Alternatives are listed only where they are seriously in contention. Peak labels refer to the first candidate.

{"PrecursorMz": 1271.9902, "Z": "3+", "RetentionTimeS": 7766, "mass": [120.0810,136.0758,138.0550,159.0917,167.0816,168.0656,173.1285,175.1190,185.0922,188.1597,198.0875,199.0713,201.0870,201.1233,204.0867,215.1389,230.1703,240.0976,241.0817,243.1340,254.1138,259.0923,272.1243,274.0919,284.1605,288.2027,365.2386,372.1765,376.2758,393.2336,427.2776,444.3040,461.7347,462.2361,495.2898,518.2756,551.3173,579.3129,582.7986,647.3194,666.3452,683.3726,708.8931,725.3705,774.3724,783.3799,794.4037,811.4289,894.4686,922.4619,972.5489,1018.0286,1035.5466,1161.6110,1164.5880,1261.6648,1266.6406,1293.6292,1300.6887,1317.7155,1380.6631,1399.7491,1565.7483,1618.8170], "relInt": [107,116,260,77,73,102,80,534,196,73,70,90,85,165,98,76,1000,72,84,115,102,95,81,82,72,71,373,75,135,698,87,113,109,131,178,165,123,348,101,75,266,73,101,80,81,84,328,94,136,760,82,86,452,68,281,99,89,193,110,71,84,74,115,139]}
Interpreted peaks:
y1	175.12
y3	444.30
y8++	495.29
y12	1317.72
y13++	708.89
b1	393.23
b2	579.31
b3	666.35
b4	794.40
b5	922.46
b6	1035.55
b7	1164.59
b8	1293.63
b9	1380.66
y3-NH3	427.28
y8-NH3	972.55
y12-NH3	1300.69
y13-NH3	1399.75
a1	365.24
a2	551.32
a5	894.47
TV-CO internal	173.13
AE internal	201.09
TV internal	201.12
TL internal	215.14
EE-H2O internal	241.08
IE internal	243.13
AAE-H2O internal	254.11
EE internal	259.09
AAE internal	272.12
IEE internal	372.18
Y immonium	136.08
W immonium	159.09
cleaved tag	230.17
Call: (+229.16)-YWSQQIEESTTVVTTQSAEVGAAETTLTELRR
Match confidence: strong, 90%
Could also be: none
Modifications: a TMT 6/10/11-plex tag on the N-terminus
Calculated monoisotopic mass: 3812.9271 Da
Backbone bonds with an ion: 14 of 31
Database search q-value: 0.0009
Measured neutral mass: 3812.949 Da
Stretches of unproven order: T10-E19, G21-E24, T25-E29, L30-R31

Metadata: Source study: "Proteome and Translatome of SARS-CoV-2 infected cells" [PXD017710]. The sample comes from Homo sapiens. Sample conditions: run type: fraction series; material: cells; fraction: 3. Cleaved with trypsin. The measurements used Q Exactive HF as the mass spectrometer and HCD for fragmentation.